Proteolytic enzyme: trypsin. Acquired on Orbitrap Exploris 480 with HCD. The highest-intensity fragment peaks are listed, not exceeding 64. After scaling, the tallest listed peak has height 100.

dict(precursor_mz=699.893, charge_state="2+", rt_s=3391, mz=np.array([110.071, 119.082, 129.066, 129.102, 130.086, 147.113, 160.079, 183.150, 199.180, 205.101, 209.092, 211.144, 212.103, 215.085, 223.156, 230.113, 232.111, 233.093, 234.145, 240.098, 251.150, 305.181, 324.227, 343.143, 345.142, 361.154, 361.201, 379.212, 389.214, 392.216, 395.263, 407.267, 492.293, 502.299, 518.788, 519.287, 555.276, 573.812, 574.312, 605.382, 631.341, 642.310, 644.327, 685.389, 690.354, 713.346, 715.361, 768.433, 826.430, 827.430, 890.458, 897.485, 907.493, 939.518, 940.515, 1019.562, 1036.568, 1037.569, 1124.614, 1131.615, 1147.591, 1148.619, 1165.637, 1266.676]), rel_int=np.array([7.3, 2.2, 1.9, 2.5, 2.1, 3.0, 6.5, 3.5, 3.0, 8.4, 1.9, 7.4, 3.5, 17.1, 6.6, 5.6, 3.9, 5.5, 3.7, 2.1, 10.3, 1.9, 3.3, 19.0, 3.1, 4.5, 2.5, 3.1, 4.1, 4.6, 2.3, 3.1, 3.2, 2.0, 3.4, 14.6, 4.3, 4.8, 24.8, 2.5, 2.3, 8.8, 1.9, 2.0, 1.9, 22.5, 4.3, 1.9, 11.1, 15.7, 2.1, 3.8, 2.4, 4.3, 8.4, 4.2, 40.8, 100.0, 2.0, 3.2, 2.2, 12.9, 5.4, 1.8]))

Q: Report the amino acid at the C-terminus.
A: Lysine, K.

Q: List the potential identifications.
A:
- HLQIIYEINQK (confidence 0.99)

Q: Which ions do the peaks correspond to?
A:
110.071 immonium H
129.102 y1-H2O+
130.086 y1-NH3+
147.113 y1+
223.156 a2+
251.150 b2+
361.201 b3-H2O+
379.212 b3+
389.214 y3+
492.293 b4+
502.299 y4+
605.382 b5+
631.341 y5+
768.433 b6+
890.458 y7-NH3+
897.485 b7+
907.493 y7+
1124.614 b9+
1131.615 y9-NH3+
1148.619 y9+
Further peaks fit a co-eluting peptide: MTQPLIASYSASK [z=2] - b2+ 233.093, y2+ 234.145, y3+ 305.181, b3+ 361.154, y4+ 392.216, y5+ 555.276, y6+ 642.310, y7+ 713.346, y8+ 826.430, y9+ 939.518, y10+ 1036.568